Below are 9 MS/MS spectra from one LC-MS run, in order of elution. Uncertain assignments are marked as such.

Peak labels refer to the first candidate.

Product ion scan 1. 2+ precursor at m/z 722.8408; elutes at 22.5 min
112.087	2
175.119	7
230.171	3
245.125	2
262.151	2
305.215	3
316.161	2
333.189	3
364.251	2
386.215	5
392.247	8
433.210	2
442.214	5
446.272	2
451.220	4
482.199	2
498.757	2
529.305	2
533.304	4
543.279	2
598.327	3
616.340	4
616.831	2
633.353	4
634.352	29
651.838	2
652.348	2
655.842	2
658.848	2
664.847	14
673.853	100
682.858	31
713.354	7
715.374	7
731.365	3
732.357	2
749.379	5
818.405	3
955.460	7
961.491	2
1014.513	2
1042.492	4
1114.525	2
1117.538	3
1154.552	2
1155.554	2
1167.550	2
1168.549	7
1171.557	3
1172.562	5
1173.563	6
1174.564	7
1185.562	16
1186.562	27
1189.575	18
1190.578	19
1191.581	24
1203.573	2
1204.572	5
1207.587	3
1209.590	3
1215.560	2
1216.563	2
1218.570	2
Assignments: 175.119 [y1], 262.151 [y2], 333.189 [y3], 446.272 [y4], 533.304 [y5], 634.352 [y6], 749.379 [y7], 392.247 [b1], 529.305 [b2], 245.125 [y2-NH3], 316.161 [y3-NH3], 616.340 [y6-H2O], 731.365 [y7-H2O], 732.357 [y7-NH3], 818.405 [y8-H3PO4], 955.460 [y9-H3PO4], 598.327 [b3-H3PO4], 713.354 [b4-H3PO4], 451.220 [b6-H3PO4++], 1014.513 [b7-H3PO4], 543.279 [b8-H3PO4++], 364.251 [a1], 673.853 [prec-H3PO4++], 112.087 [imm(R-NH3)], 305.215 [intact tag]
ID: [+304.2071]-SHS[+79.9663]DTSIASR
Confidence: 0.99
Precursor mass error: -0.6 ppm | Matched intensity: 46% | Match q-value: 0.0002

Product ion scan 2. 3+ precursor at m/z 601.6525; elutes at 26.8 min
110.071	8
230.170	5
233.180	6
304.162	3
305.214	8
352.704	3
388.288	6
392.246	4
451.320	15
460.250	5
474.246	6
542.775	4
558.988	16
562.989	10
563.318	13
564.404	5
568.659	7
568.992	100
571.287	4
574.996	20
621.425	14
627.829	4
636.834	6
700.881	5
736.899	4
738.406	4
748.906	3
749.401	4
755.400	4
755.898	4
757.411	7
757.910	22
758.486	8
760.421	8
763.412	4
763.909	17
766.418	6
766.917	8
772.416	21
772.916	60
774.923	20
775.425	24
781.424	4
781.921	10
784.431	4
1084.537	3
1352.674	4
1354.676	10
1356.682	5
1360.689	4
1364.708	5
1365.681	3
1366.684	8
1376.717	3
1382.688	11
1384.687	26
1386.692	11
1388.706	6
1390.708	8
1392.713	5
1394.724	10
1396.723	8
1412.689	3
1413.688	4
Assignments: 451.320 [y1], 564.404 [y2], 621.425 [y3], 758.486 [y4], 392.246 [b1], 352.704 [b4-H3PO4++], 474.246 [b6-H3PO4++], 1084.537 [b7-H3PO4], 542.775 [b7-H3PO4++], 571.287 [b8-H3PO4++], 627.829 [b9-H3PO4++], 568.992 [prec-H3PO4+++], 110.071 [imm(H)], 305.214 [intact tag]
ID: [+304.2071]-SS[+79.9663]SRNEHGIK[+304.2071]
Confidence: 0.55
Other possibilities: [+304.2071]-SSS[+79.9663]RNEHGIK[+304.2071] (0.40)
The peaks do not settle the modification site.

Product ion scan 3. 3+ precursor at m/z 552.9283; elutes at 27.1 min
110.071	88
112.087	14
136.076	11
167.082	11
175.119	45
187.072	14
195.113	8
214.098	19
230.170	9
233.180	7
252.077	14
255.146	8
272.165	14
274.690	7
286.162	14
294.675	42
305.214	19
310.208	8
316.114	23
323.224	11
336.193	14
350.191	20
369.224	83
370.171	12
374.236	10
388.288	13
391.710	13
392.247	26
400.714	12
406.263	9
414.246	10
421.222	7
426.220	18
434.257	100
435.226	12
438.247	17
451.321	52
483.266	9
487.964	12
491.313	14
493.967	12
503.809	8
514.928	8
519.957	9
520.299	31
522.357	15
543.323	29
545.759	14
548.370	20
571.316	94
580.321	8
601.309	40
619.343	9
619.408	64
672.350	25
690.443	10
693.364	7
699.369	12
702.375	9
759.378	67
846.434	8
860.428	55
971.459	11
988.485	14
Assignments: 175.119 [y1], 369.224 [y3], 434.257 [b1], 571.316 [b2], 286.162 [b2++], 699.369 [b3], 350.191 [b3++], 400.714 [b4++], 255.146 [y2-NH3], 438.247 [y4-H3PO4], 601.309 [y5-H3PO4], 672.350 [y6-H3PO4], 759.378 [y7-H3PO4], 860.428 [y8-H3PO4], 988.485 [y9-H3PO4], 391.710 [b4-H2O++], 435.226 [b5-H2O++], 406.263 [a1], 543.323 [a2], 195.113 [internal-PP], 110.071 [imm(H)], 112.087 [imm(R-NH3)], 136.076 [imm(Y)], 305.214 [intact tag]
ID: [+304.2071]-EHQTSAYS[+79.9663]PPR
Confidence: 0.99
Precursor mass error: +0.1 ppm | Matched intensity: 57%

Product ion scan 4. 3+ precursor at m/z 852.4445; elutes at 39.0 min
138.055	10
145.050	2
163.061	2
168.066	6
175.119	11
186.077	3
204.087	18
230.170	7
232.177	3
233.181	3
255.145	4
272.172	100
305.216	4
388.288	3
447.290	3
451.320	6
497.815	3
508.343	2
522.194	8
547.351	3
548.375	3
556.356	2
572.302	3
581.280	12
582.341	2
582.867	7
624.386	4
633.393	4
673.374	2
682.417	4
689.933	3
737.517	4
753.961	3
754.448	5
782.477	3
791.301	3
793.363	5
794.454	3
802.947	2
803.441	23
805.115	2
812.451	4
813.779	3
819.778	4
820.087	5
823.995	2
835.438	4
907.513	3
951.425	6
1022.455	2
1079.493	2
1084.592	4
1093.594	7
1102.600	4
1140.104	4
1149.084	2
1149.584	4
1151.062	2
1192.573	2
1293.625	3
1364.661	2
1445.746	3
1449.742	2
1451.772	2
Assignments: 175.119 [y1], 272.172 [y2], 581.280 [y5], 793.363 [y7], 951.425 [y9], 1079.493 [y10], 1192.573 [y11], 1293.625 [y12], 1364.661 [y13], 737.517 [b1], 802.947 [b9++], 255.145 [y2-NH3], 447.290 [b3-H3PO4++], 497.815 [b4-H3PO4++], 547.351 [b5-H3PO4++], 582.867 [b6-H3PO4++], 633.393 [b7-H3PO4++], 673.374 [b7-H2O++], 689.933 [b8-H3PO4++], 753.961 [b9-H3PO4++], 782.477 [b10-H3PO4++], 1093.594 [b16-H3PO4++], 819.778 [prec-H3PO4+++], 522.194 [internal-PDHGD], 305.216 [intact tag]
ID: [+304.2071]-K[+304.2071]SS[+79.9663]TVATLQGTPDHGDPR
Confidence: 0.55
Other possibilities: [+304.2071]-K[+304.2071]S[+79.9663]STVATLQGTPDHGDPR (0.40)
The peaks do not settle the modification site.

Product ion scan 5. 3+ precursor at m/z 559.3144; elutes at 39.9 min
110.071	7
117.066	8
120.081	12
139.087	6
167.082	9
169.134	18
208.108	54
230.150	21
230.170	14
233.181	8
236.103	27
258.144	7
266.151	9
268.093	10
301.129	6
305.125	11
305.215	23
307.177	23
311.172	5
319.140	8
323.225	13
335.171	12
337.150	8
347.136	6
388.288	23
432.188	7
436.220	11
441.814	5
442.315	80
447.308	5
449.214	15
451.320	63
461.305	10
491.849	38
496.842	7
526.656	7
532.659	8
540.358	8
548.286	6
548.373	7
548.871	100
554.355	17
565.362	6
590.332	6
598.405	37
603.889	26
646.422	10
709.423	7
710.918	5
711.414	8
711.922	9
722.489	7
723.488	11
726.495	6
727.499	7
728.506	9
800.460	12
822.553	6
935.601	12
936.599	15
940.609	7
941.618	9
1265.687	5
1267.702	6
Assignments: 451.320 [y1], 442.315 [y2++], 491.849 [y3++], 548.871 [y4++], 598.405 [y5++], 540.358 [y4-NH3++], 526.656 [prec-H3PO4+++], 311.172 [internal-PVN], 646.422 [internal-NVK[+304.2071]], 305.215 [intact tag]
ID: [+42.0106]-SSS[+79.9663]PVNVK[+304.2071]K[+304.2071]
Confidence: 0.70
Other possibilities: [+42.0106]-SS[+79.9663]SPVNVK[+304.2071]K[+304.2071] (0.15); [+42.0106]-S[+79.9663]SSPVNVK[+304.2071]K[+304.2071] (0.15)
The peaks do not settle the modification site.

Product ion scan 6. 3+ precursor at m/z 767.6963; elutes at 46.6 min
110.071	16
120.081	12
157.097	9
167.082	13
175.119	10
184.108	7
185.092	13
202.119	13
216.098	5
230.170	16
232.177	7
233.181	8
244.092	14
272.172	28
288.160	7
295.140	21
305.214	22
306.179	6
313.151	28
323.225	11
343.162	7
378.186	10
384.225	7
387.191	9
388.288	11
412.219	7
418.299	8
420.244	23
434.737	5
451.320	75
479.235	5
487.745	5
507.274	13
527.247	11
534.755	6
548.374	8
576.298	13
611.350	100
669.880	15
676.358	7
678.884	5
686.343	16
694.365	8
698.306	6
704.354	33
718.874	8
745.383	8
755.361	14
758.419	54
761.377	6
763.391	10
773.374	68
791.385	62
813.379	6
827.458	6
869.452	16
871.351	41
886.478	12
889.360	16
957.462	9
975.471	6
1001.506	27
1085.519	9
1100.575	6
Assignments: 451.320 [y1], 611.350 [y2], 306.179 [y2++], 758.419 [y3], 886.478 [y4], 1001.506 [y5], 1100.575 [y6], 420.244 [b1], 507.274 [b2], 889.360 [b5], 869.452 [y4-NH3], 576.298 [b3-H3PO4], 704.354 [b4-H3PO4], 791.385 [b5-H3PO4], 871.351 [b5-H2O], 975.471 [b7-H3PO4], 157.097 [internal-SP-CO], 167.082 [internal-SP-H2O], 185.092 [internal-SP], 216.098 [internal-QS], 244.092 [internal-DQ], 295.140 [internal-QSP-H2O], 313.151 [internal-QSP], 343.162 [internal-QVD], 412.219 [internal-PSQV], 527.247 [internal-PSQVD], 120.081 [imm(F)], 305.214 [intact tag]
ID: [+304.2071]-DSS[+79.9663]QSPSQVDQFC[+57.0215]K[+304.2071]
Confidence: 0.85
Other possibilities: [+304.2071]-DSSQS[+79.9663]PSQVDQFC[+57.0215]K[+304.2071] (0.10)
The peaks do not settle the modification site.
Precursor mass error: +1.3 ppm | Matched intensity: 63%

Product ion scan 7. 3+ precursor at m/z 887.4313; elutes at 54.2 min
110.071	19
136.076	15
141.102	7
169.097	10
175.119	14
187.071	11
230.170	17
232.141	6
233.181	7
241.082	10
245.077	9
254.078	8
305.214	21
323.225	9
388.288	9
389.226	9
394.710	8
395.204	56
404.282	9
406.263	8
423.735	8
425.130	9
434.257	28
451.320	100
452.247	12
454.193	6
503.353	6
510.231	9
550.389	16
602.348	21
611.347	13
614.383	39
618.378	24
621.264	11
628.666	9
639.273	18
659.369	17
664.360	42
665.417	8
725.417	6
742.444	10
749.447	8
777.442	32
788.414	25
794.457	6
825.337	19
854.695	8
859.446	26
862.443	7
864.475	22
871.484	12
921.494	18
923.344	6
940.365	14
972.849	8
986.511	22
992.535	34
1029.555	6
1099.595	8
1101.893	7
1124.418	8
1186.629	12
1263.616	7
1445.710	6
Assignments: 451.320 [y1], 614.383 [y2], 742.444 [y3], 871.484 [y4], 986.511 [y5], 1099.595 [y6], 1186.629 [y7], 406.263 [b1], 664.360 [b4], 777.442 [b5], 864.475 [b6], 921.494 [b7], 992.535 [b8], 725.417 [y3-NH3], 1263.616 [b11-H3PO4], 749.447 [a5], 136.076 [imm(Y)], 305.214 [intact tag]
ID: [+304.2071]-TGSNISGASS[+79.9663]DISLDEQYK[+304.2071]
Confidence: 0.45
Other possibilities: [+304.2071]-TGSNISGAS[+79.9663]SDISLDEQYK[+304.2071] (0.40)
The peaks do not settle the modification site.

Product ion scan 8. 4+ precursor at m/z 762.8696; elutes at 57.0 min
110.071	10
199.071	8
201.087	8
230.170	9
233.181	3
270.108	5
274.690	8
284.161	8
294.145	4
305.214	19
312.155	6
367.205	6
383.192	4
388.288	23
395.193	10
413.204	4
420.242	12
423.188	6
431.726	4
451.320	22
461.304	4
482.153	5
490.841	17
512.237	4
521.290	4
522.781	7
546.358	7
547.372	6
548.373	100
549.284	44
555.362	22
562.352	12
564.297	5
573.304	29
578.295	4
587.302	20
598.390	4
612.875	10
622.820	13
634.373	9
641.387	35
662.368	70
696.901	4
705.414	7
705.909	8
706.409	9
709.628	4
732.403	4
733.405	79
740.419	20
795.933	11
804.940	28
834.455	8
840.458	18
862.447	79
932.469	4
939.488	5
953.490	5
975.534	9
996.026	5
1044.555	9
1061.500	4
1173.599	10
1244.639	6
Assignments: 451.320 [y1], 548.373 [y2], 274.690 [y2++], 490.841 [y3++], 555.362 [y4++], 612.875 [y5++], 641.387 [y6++], 705.909 [y7++], 420.242 [b1], 549.284 [b2], 662.368 [b3], 733.405 [b4], 862.447 [b5], 975.534 [b6], 546.358 [y4-H2O++], 696.901 [y7-H2O++], 740.419 [y8-H3PO4++], 804.940 [y9-H3PO4++], 840.458 [y10-H3PO4++], 1044.555 [b7-H3PO4], 1173.599 [b8-H3PO4], 1244.639 [b9-H3PO4], 521.290 [a2], 634.373 [a3], 705.414 [a4], 834.455 [a5], 201.087 [internal-AE], 562.352 [internal-EK[+304.2071]], 305.214 [intact tag], 706.409 [y7++ M+1]
ID: [+304.2071]-DELAELS[+79.9663]EAES[+79.9663]EGDEK[+304.2071]PK[+304.2071]
Confidence: 0.99
Precursor mass error: +1.5 ppm | Matched intensity: 73% | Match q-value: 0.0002

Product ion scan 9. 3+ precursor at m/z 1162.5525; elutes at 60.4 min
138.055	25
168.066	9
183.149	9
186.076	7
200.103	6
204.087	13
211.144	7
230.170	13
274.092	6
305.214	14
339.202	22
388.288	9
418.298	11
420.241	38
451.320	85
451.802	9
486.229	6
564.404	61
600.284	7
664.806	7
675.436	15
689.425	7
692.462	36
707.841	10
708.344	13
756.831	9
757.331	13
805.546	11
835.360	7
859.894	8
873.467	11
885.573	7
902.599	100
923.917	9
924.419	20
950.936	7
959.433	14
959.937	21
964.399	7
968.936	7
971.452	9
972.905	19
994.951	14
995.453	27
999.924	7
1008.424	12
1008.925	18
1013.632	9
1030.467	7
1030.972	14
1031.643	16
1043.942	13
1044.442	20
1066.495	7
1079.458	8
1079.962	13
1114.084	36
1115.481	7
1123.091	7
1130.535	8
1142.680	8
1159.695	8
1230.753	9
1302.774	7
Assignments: 451.320 [y1], 564.404 [y2], 692.462 [y3], 805.546 [y4], 902.599 [y5], 451.802 [y5++], 1031.643 [y6], 1159.695 [y7], 420.241 [b1], 689.425 [b3], 971.452 [b5], 486.229 [b5++], 600.284 [b7++], 664.806 [b8++], 675.436 [y3-NH3], 885.573 [y5-NH3], 1013.632 [y6-H2O], 1142.680 [y7-NH3], 873.467 [b5-H3PO4], 756.831 [b10-H3PO4++], 972.905 [b14-H3PO4++], 1008.424 [b15-H3PO4++], 1043.942 [b16-H3PO4++], 1079.458 [b17-H3PO4++], 183.149 [internal-PL-CO], 200.103 [internal-AQ], 211.144 [internal-PL], 339.202 [internal-PLQ], 305.214 [intact tag], 757.331 [b10-H3PO4++ M+1], 1008.925 [b15-H3PO4++ M+1], 1044.442 [b16-H3PO4++ M+1], 1079.962 [b17-H3PO4++ M+1]
ID: [+304.2071]-DIRS[+79.9663]DVEES[+79.9663]DSSEEAAAAQEPLQLK[+304.2071]
Confidence: 0.80
Other possibilities: [+304.2071]-DIRS[+79.9663]DVEESDS[+79.9663]SEEAAAAQEPLQLK[+304.2071] (0.05); [+304.2071]-DIRS[+79.9663]DVEESDSS[+79.9663]EEAAAAQEPLQLK[+304.2071] (0.05)
The peaks do not settle the modification site.

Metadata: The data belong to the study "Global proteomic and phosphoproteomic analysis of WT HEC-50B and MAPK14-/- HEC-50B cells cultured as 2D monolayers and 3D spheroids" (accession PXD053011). This one is from Homo sapiens. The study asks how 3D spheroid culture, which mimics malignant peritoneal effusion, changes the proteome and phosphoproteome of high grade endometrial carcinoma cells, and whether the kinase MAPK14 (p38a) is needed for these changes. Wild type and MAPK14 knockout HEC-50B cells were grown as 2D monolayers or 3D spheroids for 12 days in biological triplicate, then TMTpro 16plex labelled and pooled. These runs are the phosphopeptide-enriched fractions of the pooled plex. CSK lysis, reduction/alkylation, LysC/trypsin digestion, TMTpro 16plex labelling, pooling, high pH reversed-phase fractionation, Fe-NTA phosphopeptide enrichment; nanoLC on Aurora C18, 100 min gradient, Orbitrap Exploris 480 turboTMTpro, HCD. The sample: strain: HEC-50B; material: cells; time: 12 days culture; extract: phosphopeptides (Fe-NTA enrichment); mixed conditions: wild type and MAPK14 knockout, 2D monolayer and 3D spheroid; fraction: 4. The proteins had been digested by trypsin. Tandem mass spectra were obtained on Orbitrap Exploris 480 by means of HCD fragmentation.